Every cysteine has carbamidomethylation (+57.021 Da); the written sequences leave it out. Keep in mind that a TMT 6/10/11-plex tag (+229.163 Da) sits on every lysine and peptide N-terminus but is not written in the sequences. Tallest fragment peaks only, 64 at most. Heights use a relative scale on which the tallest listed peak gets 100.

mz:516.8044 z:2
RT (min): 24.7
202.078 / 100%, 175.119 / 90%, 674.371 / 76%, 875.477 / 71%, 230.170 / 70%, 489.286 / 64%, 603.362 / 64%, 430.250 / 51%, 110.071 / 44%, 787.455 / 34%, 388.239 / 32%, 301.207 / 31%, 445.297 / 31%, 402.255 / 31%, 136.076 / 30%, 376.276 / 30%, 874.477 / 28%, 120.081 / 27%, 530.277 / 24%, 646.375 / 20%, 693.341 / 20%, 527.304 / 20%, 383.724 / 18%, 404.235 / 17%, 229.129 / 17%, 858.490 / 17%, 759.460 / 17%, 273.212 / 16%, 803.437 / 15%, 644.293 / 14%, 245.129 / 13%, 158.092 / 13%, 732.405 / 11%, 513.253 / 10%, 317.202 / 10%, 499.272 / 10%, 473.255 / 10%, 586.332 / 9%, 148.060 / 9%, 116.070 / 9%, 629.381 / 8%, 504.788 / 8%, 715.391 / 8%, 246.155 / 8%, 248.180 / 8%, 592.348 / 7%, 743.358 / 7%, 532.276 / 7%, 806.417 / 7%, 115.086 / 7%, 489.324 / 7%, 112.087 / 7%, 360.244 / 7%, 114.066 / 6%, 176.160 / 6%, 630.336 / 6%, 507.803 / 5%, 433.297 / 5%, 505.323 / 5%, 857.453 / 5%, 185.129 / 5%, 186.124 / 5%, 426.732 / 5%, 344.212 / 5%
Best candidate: AEPFIAR, probability 0.98
Modifications: only the fixed ones; Calculated mass: 1031.5967 Da; Error: -2.3 ppm; Intensity explained: 52%; Backbone bonds with an ion: 6 of 6; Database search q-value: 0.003; Order not fixed by the main ion series: none
Identified fragments:
202.078 / 100% = unassigned, 175.119 / 90% = y1, 674.371 / 76% = b4, 875.477 / 71% = unassigned, 230.170 / 70% = intact tag, 489.286 / 64% = y4-NH3, 603.362 / 64% = y5, 430.250 / 51% = b2, 110.071 / 44% = unassigned, 787.455 / 34% = b5, 388.239 / 32% = unassigned, 301.207 / 31% = b1, 445.297 / 31% = unassigned, 402.255 / 31% = a2, 136.076 / 30% = unassigned, 376.276 / 30% = unassigned, 874.477 / 28% = unassigned, 120.081 / 27% = imm(F), 530.277 / 24% = unassigned, 646.375 / 20% = a4, 693.341 / 20% = unassigned, 527.304 / 20% = b3, 383.724 / 18% = unassigned, 404.235 / 17% = unassigned, 229.129 / 17% = y2-NH3, 858.490 / 17% = b6, 759.460 / 17% = a5, 273.212 / 16% = a1, 803.437 / 15% = unassigned, 644.293 / 14% = unassigned, 245.129 / 13% = internal PF, 158.092 / 13% = y1-NH3, 732.405 / 11% = y6, 513.253 / 10% = unassigned, 317.202 / 10% = unassigned, 499.272 / 10% = unassigned, 473.255 / 10% = unassigned, 586.332 / 9% = y5-NH3, 148.060 / 9% = unassigned, 116.070 / 9% = unassigned, 629.381 / 8% = unassigned, 504.788 / 8% = unassigned, 715.391 / 8% = unassigned, 246.155 / 8% = y2, 248.180 / 8% = unassigned, 592.348 / 7% = unassigned, 743.358 / 7% = unassigned, 532.276 / 7% = unassigned, 806.417 / 7% = unassigned, 115.086 / 7% = unassigned, 489.324 / 7% = unassigned, 112.087 / 7% = imm(R-NH3), 360.244 / 7% = unassigned, 114.066 / 6% = unassigned, 176.160 / 6% = unassigned, 630.336 / 6% = unassigned, 507.803 / 5% = precursor-H2O(2+), 433.297 / 5% = unassigned, 505.323 / 5% = unassigned, 857.453 / 5% = unassigned, 185.129 / 5% = internal IA, 186.124 / 5% = unassigned, 426.732 / 5% = unassigned, 344.212 / 5% = unassigned

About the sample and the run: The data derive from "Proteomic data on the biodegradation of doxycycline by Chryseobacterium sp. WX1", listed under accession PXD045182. The sample derives from Chryseobacterium sp. P567. Sample details: strain: WX1; material: cells; time: 24 h; medium: doxycycline degradation medium. Protein cleavage by trypsin. Setup: Orbitrap Exploris 480, HCD.